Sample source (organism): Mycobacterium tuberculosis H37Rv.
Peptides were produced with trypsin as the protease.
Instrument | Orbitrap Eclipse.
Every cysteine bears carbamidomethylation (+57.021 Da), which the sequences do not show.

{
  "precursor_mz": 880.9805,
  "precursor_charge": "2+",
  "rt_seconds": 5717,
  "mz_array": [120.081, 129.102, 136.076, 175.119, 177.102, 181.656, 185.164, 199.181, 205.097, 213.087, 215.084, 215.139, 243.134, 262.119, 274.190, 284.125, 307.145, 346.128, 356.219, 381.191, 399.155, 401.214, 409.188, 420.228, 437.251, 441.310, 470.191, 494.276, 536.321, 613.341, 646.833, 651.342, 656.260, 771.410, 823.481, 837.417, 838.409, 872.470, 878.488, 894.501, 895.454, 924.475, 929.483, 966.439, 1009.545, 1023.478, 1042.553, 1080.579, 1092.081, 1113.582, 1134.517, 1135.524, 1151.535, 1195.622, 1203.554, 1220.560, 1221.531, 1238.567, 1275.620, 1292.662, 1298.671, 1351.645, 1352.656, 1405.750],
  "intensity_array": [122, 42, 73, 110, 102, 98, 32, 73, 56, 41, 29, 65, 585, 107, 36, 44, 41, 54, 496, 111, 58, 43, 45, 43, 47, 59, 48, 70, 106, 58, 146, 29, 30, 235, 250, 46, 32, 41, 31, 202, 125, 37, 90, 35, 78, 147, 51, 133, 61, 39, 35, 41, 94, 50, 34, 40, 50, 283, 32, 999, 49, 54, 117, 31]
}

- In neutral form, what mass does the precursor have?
  1759.946 Da, calculated as (m/z − 1.00728) × 2.

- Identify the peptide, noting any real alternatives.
  LELIPDADAPLGPGQVR [0.99]

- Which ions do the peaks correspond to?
  * 175.119 = y1
* 213.087 = int. PD
* 215.139 = a2
* 243.134 = b2
* 274.190 = y2
* 284.125 = int. PDA
* 356.219 = b3
* 470.191 = int. PDADA
* 613.341 = y6
* 646.833 = y13²⁺
* 823.481 = y8
* 872.470 = precursor-NH3²⁺
* 1009.545 = y10
* 1080.579 = y11
* 1195.622 = y12
* 1275.620 = y13-NH3
* 1292.662 = y13
* 1405.750 = y14
Apparently also in the isolation window: GFGFLSQEGGEDVYVR, charge 2, m/z 880.42; its peaks: b2 205.097, b3 262.119, b4 409.188, y3 437.251, y4 536.321, y7 837.417, y9 1023.478, y10 1151.535, y11 1238.567, y12 1351.645